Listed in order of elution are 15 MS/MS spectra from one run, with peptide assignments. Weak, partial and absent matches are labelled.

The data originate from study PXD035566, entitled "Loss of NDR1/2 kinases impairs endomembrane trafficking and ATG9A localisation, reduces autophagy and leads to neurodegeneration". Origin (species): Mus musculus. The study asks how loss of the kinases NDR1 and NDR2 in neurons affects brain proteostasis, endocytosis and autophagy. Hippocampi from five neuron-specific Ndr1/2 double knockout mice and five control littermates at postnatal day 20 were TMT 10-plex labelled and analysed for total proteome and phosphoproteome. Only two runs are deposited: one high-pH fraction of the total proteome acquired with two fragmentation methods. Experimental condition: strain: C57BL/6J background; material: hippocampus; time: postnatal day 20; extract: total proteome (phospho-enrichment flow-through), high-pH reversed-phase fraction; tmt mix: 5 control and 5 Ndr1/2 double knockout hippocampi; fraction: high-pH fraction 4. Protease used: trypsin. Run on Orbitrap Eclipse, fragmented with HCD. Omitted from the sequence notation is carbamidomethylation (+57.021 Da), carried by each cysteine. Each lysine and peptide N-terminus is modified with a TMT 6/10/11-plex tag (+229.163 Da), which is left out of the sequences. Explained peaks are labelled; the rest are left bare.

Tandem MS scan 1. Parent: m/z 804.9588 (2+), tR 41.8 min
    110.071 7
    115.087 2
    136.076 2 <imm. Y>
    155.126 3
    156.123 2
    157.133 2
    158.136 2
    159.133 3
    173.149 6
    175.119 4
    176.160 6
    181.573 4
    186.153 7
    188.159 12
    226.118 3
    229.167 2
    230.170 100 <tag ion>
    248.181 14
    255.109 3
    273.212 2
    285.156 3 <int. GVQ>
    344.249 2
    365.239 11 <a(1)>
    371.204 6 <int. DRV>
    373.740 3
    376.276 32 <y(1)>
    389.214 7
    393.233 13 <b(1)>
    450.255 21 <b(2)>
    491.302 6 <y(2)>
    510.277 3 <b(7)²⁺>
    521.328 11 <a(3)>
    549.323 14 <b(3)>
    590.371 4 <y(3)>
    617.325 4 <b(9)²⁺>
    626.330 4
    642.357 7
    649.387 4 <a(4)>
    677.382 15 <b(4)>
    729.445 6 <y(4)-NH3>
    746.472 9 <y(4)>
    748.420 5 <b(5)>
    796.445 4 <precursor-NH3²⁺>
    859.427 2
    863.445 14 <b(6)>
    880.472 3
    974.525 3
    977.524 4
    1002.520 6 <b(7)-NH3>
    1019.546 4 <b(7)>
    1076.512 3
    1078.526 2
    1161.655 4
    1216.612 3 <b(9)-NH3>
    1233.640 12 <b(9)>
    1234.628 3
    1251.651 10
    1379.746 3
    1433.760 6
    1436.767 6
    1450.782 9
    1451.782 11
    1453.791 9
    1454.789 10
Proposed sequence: YGVQADRVDK
How sure: secure, 99%
Runners-up: -
Protein match: Src substrate cortactin (Cttn, Q60598)
Position in protein: 162-171
Residues whose order the peaks leave open: none

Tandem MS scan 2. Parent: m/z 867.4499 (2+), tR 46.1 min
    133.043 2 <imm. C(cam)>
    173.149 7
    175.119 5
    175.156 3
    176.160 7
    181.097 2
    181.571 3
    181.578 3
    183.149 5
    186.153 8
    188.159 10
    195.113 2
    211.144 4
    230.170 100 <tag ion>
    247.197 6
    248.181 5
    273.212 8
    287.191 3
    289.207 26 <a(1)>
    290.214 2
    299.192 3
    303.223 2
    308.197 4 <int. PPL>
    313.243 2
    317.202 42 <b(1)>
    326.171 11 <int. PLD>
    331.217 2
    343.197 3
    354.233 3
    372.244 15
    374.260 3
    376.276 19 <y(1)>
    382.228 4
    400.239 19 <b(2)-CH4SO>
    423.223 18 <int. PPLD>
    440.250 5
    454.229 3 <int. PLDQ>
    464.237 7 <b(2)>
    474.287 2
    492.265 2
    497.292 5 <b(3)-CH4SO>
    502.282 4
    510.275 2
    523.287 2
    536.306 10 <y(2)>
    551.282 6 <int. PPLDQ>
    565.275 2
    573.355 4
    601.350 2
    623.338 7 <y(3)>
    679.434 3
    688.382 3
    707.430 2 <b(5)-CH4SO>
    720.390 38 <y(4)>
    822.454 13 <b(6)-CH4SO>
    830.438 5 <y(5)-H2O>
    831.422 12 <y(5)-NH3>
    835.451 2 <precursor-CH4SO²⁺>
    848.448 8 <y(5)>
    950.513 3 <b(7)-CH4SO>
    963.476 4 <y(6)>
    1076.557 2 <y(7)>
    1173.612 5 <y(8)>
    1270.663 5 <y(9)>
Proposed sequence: SM[Oxidation]PPLDQPSCK
How sure: secure, 99%
Runners-up: -
Protein match: Endophilin-A2 (Sh3gl1, Q62419)
Position in protein: 302-312
Residues whose order the peaks leave open: none

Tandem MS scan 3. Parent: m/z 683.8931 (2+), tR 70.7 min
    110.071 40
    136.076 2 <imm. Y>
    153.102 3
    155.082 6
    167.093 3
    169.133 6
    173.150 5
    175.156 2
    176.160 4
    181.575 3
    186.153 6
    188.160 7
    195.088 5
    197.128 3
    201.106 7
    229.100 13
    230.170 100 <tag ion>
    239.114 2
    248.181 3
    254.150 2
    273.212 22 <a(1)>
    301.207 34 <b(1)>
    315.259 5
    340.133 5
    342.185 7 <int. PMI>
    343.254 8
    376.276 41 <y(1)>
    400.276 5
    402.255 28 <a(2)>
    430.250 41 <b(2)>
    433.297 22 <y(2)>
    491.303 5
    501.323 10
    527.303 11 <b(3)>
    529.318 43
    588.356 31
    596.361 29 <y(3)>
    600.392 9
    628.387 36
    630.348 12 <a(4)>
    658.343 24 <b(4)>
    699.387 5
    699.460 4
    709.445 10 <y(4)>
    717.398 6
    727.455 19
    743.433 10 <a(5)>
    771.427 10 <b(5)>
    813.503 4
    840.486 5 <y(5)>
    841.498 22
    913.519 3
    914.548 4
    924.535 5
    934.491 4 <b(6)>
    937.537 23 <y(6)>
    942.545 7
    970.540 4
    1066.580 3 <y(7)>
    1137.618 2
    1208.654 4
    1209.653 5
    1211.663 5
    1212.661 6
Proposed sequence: AEPMIYGK
How sure: secure, 99%
Runners-up: -
Protein match: G protein-regulated inducer of neurite outgrowth 1 (Gprin1, Q3UNH4)
Position in protein: 138-145
Residues whose order the peaks leave open: none

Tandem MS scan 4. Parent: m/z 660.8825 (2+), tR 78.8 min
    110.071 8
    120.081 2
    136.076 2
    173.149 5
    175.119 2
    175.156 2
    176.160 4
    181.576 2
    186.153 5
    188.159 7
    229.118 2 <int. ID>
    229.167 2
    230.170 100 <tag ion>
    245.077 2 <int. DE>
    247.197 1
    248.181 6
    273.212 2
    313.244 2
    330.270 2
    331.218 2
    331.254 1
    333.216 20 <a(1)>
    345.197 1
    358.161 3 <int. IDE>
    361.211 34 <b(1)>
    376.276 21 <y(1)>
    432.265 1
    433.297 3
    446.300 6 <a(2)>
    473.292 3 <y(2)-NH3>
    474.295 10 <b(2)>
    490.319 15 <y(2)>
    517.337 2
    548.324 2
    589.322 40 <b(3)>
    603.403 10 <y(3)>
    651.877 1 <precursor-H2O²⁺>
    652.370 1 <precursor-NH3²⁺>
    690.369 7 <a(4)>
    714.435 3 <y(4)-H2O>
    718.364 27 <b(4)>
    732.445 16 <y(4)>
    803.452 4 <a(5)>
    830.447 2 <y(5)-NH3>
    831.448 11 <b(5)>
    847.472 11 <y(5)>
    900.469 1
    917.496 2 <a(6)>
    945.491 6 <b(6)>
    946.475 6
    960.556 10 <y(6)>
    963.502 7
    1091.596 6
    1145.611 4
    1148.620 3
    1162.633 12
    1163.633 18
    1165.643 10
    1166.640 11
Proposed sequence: MIDELNK
How sure: secure, 99%
Runners-up: -
Residues whose order the peaks leave open: none

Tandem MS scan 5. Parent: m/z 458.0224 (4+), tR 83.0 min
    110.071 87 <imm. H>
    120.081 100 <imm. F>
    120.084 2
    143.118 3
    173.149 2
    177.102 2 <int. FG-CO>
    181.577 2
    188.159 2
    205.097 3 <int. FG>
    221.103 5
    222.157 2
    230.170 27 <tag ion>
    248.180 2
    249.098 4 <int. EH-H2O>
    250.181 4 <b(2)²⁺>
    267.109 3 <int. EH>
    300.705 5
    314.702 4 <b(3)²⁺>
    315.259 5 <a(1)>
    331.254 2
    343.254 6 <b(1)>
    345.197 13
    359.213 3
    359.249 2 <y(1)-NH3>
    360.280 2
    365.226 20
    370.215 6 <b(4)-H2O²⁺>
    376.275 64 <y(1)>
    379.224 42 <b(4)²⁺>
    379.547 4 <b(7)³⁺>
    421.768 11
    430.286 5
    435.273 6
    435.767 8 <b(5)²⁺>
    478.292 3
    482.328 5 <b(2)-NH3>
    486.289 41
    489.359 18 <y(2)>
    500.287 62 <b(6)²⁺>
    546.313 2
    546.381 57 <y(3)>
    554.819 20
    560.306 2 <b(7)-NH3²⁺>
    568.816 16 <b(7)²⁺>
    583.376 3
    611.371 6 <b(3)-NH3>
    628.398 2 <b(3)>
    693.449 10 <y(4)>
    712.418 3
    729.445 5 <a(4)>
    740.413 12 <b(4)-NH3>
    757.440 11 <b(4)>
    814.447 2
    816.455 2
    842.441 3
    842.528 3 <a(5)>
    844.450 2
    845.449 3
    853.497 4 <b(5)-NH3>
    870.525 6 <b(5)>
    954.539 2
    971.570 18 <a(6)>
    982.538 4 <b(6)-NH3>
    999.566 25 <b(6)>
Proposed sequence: IREEIEHFGIK
How sure: secure, 99%
Runners-up: -
Protein match: Septin-4 (Septin4, P28661)
Position in protein: 306-316
Residues whose order the peaks leave open: none

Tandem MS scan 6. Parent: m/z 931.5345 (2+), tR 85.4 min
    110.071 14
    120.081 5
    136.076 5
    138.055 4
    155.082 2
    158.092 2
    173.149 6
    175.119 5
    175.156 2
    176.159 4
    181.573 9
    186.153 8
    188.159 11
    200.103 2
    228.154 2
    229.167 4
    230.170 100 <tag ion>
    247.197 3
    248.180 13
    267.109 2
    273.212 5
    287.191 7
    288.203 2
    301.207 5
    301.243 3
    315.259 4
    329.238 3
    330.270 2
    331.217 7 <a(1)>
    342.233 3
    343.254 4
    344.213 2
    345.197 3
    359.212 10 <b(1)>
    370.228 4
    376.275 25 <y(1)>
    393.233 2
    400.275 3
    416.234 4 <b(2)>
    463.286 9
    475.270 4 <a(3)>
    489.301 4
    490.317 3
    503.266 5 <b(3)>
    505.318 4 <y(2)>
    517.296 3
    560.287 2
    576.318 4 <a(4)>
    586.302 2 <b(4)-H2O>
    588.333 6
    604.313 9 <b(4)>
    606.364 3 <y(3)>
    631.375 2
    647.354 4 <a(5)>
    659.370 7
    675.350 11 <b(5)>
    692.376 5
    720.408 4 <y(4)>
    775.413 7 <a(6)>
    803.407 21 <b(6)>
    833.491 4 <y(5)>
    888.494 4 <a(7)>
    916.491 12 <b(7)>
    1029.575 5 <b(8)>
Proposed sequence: EGSTAQLIINTEK
How sure: secure, 99%
Runners-up: -
Protein match: AP-3 complex subunit beta-1 (Ap3b1, Q9Z1T1)
Position in protein: 1075-1087
Residues whose order the peaks leave open: none

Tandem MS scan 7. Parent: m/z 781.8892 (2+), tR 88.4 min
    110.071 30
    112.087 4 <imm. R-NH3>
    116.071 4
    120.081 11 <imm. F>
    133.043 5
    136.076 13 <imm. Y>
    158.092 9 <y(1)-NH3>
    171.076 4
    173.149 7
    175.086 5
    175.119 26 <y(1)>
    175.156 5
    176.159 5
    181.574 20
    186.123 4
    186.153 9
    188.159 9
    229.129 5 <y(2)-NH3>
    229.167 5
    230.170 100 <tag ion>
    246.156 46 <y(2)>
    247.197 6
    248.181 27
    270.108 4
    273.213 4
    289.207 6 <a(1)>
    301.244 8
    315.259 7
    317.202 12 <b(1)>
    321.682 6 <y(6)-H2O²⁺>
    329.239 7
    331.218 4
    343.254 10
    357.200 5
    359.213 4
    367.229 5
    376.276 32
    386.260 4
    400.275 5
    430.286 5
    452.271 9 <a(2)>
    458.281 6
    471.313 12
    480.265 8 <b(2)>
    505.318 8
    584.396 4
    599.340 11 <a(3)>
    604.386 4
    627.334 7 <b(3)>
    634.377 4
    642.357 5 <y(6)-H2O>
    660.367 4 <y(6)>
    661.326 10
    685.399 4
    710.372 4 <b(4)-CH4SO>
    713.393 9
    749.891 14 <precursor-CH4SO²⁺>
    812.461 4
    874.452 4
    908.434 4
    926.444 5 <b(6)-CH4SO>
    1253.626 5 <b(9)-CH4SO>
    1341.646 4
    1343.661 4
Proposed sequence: SYFM[Oxidation]ESLVDAR
How sure: secure, 99%
Runners-up: -
Protein match: Liprin-alpha-3 (Ppfia3, P60469)
Position in protein: 972-982
Residues whose order the peaks leave open: M4-E5, S6-D9

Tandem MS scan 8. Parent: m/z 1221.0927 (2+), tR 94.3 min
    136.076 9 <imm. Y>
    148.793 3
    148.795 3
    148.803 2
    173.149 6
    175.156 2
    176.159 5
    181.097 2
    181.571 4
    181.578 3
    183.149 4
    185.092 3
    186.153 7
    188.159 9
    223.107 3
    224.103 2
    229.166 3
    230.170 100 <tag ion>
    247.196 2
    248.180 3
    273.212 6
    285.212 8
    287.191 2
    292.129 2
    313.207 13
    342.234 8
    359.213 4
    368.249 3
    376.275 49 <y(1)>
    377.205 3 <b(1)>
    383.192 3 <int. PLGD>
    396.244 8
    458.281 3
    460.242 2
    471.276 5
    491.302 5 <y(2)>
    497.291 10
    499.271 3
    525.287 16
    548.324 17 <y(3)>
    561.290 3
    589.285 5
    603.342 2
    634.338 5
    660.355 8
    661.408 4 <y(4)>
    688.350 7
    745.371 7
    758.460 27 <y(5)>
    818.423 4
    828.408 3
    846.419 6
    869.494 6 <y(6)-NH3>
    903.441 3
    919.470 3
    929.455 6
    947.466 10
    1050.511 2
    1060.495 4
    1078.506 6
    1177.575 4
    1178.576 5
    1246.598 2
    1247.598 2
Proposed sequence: M[Oxidation]MEYGTTM[Oxidation]VSYQPLGDK
How sure: uncertain, 50%
Runners-up: M[Oxidation]M[Oxidation]EYGTTMVSYQPLGDK, uncertain, 40%
The peaks do not settle the modification site.
Protein match: Glutamate decarboxylase 2 (Gad2, P48320)
Position in protein: 537-553

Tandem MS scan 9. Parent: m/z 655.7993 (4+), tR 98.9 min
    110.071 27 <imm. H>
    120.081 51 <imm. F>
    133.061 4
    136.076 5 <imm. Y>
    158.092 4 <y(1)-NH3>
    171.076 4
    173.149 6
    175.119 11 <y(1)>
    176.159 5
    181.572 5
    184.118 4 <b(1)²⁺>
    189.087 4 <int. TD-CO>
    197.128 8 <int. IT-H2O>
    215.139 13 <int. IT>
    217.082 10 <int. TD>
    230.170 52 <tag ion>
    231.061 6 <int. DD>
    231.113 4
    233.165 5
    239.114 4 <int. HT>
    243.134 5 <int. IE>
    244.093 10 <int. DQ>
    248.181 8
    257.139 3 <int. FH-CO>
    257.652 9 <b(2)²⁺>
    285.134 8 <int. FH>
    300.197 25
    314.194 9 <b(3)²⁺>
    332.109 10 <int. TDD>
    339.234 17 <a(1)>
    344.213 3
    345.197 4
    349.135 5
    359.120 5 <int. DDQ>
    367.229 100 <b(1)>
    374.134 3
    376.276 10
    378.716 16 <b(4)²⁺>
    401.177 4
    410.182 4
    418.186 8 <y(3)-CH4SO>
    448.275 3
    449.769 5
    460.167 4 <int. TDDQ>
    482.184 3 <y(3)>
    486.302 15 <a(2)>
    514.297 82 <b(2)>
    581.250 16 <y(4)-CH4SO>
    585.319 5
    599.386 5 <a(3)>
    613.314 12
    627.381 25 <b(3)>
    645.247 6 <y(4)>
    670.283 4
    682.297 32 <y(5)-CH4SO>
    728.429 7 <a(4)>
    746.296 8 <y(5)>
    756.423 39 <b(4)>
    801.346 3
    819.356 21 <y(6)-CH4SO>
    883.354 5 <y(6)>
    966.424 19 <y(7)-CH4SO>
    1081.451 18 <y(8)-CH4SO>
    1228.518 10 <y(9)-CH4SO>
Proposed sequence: HFIEITDDQFDFHTYCM[Oxidation]R
How sure: uncertain, 60%
Runners-up: HFLEITDDQFDFHTYCM[Oxidation]R, outside chance, 35%
Mass alone cannot separate the I and L versions.

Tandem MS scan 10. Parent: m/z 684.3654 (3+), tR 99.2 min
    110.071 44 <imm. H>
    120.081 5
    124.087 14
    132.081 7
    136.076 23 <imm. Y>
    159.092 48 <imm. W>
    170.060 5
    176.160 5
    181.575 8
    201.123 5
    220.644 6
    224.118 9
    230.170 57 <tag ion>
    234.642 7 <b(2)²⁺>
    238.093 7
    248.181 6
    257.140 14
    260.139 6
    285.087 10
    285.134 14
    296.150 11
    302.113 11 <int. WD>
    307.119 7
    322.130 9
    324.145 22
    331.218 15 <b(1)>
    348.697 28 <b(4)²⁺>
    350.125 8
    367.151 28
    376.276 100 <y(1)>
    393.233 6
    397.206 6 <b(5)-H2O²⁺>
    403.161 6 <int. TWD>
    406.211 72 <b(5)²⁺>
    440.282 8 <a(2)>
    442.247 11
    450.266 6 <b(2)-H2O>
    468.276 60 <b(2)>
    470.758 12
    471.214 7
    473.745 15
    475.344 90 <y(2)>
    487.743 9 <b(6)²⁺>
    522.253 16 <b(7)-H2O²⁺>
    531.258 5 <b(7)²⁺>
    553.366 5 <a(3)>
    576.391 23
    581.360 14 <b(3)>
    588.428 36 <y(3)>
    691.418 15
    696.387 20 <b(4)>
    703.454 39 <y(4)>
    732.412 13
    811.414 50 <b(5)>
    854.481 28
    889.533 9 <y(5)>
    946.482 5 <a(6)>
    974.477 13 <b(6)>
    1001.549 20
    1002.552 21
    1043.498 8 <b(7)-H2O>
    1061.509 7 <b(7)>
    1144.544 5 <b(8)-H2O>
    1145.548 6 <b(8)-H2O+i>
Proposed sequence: THIDDYSTWDIVK
How sure: secure, 99%
Runners-up: -
Protein match: Palmitoyltransferase ZDHHC17 (Zdhhc17, Q80TN5)
Position in protein: 51-63
Residues whose order the peaks leave open: none

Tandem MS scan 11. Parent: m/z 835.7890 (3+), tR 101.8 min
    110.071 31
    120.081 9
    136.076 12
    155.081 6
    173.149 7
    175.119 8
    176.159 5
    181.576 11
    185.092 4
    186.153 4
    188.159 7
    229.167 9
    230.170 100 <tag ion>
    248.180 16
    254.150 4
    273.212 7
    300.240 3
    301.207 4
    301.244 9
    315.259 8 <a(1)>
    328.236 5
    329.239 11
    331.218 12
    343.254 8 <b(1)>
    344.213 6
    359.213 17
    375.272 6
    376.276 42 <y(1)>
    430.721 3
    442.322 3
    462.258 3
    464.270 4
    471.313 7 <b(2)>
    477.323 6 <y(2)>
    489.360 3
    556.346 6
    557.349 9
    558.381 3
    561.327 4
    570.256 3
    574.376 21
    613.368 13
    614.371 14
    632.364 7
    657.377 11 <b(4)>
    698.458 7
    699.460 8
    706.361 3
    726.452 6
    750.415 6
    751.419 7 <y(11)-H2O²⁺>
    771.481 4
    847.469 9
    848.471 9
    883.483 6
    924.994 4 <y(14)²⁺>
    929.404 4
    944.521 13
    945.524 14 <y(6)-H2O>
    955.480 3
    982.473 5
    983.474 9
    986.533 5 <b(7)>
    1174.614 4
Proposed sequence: LQADLSELREASEQTQTK
How sure: probable, 90%
Runners-up: -
Protein match: FK506-binding protein 15 (Fkbp15, Q6P9Q6)
Position in protein: 688-705
Residues whose order the peaks leave open: A3-D4, L5-E7, L8-Q16

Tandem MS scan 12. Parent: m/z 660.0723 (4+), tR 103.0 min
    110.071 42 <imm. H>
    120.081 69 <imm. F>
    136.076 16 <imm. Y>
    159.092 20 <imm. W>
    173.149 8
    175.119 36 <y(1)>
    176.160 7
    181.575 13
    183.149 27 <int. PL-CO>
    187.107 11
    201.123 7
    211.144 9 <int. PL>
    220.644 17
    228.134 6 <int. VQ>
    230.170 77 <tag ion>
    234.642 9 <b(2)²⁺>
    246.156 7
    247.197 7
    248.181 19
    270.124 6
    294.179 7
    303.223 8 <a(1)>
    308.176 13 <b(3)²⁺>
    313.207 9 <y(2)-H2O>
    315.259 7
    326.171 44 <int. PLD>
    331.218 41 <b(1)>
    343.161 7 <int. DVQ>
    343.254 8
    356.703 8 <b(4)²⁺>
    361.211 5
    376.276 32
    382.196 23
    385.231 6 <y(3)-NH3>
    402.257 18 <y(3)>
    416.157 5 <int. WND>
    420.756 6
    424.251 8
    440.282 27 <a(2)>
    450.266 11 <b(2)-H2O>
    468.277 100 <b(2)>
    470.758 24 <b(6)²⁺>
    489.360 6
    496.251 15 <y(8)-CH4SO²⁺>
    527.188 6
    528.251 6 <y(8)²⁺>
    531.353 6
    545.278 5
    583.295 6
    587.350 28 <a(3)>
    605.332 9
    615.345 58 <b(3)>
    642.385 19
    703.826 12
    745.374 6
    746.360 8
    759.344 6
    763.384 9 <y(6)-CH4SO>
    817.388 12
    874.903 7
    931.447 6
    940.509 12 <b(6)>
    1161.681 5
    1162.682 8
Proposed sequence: THFPLDVQWNDLDYM[Oxidation]DARR
How sure: favoured, 65%
Runners-up: THFPLDVQWNDLDYM[Oxidation]DRAR, outside chance, 25%
The peaks leave doubt about the order of one residue pair.

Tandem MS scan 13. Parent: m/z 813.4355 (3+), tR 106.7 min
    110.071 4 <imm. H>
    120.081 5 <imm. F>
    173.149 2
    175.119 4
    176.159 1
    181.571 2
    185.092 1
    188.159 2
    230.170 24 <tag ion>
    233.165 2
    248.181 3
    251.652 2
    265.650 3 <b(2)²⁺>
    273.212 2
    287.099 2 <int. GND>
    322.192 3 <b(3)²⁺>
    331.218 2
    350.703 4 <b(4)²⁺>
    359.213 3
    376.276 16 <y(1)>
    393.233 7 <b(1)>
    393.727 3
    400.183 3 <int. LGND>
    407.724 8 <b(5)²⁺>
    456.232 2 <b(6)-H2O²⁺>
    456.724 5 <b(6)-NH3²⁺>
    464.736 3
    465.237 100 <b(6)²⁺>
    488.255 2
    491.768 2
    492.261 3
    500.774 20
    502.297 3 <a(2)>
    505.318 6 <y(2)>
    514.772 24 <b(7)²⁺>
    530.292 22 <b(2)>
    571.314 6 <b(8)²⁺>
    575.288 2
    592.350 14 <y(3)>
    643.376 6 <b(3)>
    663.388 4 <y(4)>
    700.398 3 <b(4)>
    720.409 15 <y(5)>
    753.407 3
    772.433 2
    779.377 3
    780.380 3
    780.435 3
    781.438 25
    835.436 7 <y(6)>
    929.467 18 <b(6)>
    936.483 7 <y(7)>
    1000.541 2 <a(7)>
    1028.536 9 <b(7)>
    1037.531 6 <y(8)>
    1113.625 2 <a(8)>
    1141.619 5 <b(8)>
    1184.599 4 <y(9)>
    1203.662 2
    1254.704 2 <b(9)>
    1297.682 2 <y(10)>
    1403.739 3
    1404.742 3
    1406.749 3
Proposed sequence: YHLGNDVILFTTDGASEK
How sure: secure, 99%
Runners-up: -
Residues whose order the peaks leave open: none

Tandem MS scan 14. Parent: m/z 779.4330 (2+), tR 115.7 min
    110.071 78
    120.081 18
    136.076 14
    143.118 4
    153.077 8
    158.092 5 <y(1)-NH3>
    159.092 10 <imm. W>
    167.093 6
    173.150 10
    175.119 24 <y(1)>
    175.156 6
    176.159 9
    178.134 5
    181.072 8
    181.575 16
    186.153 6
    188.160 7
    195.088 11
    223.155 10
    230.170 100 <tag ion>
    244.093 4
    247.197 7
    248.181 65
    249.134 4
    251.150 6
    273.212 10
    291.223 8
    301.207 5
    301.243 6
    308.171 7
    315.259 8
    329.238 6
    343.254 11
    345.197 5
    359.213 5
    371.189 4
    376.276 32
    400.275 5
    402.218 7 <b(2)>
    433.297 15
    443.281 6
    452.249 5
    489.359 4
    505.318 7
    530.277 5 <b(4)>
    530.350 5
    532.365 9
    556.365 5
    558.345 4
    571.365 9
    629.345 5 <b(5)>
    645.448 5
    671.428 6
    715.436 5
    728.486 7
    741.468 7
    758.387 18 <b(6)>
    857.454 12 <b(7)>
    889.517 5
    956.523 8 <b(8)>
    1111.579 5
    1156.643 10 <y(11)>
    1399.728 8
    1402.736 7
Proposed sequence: GDGAVEVVWAGLR
How sure: probable, 90%
Runners-up: -
Protein match: Paralemmin-3 (Palm3, A2TJV2)
Position in protein: 224-236
Residues whose order the peaks leave open: G1-D2, G3-A4, W9-L12

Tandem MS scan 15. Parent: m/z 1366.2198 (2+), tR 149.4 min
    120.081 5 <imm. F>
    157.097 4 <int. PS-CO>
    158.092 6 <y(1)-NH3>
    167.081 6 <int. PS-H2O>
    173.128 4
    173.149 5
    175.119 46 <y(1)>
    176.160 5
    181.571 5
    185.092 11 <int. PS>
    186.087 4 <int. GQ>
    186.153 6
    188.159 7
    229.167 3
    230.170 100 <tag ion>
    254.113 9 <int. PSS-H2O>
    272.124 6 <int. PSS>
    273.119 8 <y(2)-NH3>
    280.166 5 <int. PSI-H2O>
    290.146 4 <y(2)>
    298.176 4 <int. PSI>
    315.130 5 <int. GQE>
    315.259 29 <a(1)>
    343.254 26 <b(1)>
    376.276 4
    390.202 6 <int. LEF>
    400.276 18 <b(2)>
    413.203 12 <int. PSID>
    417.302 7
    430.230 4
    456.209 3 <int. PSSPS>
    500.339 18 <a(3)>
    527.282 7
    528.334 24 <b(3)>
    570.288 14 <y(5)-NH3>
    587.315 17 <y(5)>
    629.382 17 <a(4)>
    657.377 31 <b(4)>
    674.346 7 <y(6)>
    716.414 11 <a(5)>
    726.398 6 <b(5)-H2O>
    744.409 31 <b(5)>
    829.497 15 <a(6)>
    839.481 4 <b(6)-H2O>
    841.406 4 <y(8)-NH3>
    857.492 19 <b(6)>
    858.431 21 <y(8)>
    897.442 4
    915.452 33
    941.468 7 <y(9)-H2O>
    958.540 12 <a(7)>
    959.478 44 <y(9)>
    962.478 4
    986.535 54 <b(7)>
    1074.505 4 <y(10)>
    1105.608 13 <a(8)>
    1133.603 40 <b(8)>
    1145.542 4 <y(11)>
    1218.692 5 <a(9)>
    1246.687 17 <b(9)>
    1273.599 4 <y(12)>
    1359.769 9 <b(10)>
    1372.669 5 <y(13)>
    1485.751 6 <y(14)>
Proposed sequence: IGQESLEFILVQADTPSSPSIDR
How sure: secure, 99%
Runners-up: -
Protein match: Neural cell adhesion molecule 1 (Ncam1, P13595)
Position in protein: 486-508
Residues whose order the peaks leave open: P16-S17, P19-I21